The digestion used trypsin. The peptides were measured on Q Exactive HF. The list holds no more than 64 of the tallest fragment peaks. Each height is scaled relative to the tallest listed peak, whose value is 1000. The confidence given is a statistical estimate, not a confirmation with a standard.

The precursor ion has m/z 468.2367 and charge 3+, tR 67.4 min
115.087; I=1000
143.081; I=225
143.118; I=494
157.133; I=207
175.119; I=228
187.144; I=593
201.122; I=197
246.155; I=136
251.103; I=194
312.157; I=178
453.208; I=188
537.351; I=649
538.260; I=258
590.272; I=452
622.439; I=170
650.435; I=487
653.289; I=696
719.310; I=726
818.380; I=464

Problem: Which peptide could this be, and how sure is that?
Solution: AALDTLVEHYDR
Match confidence: very strong
Alternatives: none

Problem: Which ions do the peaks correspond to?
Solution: 175.119 y1, 453.208 y3, 590.272 y4, 719.310 y5, 818.380 y6, 143.081 b2, 115.087 a2

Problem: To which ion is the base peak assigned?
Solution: The peak at m/z 115.087 belongs to a2, i.e. the first 2 residues (AA), charge 1+, minus CO.

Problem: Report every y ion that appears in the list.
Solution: y1, y3, y4, y5 and y6.